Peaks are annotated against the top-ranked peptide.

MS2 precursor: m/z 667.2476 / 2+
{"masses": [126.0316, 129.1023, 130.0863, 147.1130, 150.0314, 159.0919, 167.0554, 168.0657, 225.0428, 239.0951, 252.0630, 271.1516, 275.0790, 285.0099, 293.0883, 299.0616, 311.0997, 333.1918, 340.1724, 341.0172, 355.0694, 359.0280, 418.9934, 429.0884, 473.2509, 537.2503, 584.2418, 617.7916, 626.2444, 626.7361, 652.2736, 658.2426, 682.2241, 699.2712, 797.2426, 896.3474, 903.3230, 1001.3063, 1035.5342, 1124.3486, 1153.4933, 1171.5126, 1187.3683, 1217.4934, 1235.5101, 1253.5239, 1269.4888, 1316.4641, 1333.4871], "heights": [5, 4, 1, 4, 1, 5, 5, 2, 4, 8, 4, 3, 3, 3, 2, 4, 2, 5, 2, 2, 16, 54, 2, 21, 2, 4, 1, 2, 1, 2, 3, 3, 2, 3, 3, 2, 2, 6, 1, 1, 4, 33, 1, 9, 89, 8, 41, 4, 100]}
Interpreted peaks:
| m/z | ion |
|---|---|
| 147.1130 | y1 +K |
| 333.1918 | y2 +W |
| 537.2503 | y4 +GM[Oxidation] |
| 652.2736 | y5 +D |
| 896.3474 | y7 +ED |
| 271.1516 | b2 +RN |
| 682.2241 | b5 +S[Phospho]ED |
| 797.2426 | b6 +D |
| 1001.3063 | b8 +GM[Oxidation] |
| 1187.3683 | b9 +W |
| 129.1023 | y1-H2O |
| 130.0863 | y1-NH3 |
| 473.2509 | y4-CH4SO |
| 340.1724 | b3-H3PO4 |
| 584.2418 | b5-H3PO4 |
| 699.2712 | b6-H3PO4 |
| 903.3230 | b8-H3PO4 |
| 658.2426 | parent-H2O++ |
| 1333.4871 | parent |
| 159.0919 | W immonium |
Top hit: RNS[Phospho]EDDGM[Oxidation]WK (90%)
Molecular formula: C50H77N16O23PS | Monoisotopic mass: 1332.4806 Da | Precursor error: +0.0 ppm | Cleavages seen: 6 of 9 | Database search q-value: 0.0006 | Measured neutral mass: 1332.481 Da | Residues the ladder does not order: R1-N2, E4-D5, G7-M8

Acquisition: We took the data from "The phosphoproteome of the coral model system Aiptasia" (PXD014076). The specimen is from Exaiptasia diaphana. Recorded for this sample: material: whole anemones; extract: TiO2 phosphopeptide enrichment after high pH fractionation. The protease used was trypsin. Peaks come from MaxQuant's processed lists, in which most multiply charged fragments are given as 1+.